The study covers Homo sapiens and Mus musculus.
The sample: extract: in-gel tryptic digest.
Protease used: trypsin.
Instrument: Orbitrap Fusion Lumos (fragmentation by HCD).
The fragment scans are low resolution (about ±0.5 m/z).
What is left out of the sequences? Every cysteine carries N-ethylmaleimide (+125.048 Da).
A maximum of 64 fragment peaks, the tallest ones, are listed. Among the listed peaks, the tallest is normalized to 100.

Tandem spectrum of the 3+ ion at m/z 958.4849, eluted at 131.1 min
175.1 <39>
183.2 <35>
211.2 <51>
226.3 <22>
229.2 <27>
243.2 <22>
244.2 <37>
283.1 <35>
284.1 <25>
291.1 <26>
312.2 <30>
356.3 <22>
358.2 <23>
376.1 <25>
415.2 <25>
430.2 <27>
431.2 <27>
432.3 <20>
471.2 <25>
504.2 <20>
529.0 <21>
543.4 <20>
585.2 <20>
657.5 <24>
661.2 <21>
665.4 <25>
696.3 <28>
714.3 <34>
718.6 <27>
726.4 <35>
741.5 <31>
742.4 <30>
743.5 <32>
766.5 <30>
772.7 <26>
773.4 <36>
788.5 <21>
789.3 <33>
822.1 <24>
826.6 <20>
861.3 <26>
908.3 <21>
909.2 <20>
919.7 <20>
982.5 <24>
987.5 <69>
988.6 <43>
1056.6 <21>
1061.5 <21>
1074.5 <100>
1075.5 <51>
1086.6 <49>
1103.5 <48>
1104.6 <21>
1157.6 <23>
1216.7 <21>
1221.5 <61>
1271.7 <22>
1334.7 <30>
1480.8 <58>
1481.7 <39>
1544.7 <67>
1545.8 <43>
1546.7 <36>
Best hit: [Acetyl]-EFGAGPLFNQILPLLM[Oxidation]SPTLEDQER
How sure: 40%
Not ruled out: other, probability 60%
Observed mass: 2872.433 Da
Fragment annotation: 175.1 is y1 | 291.1 is a2 | 358.2 is b3-H2O | 376.1 is b3 | 415.2 is y3-NH3 | 431.2 is b8++ | 504.2 is b5 | 665.4 is b12++ | 696.3 is b7-H2O | 714.3 is b7 | 772.7 is y13++ | 789.3 is y6 | 861.3 is b8 | 987.5 is y8 | 988.6 is y8 iso1 | 1074.5 is y9 | 1075.5 is y9 iso1 | 1103.5 is b10 | 1104.6 is b10 iso1 | 1216.7 is b11 | 1221.5 is y10 | 1334.7 is y11 | 1544.7 is y13 | 1545.8 is y13 iso1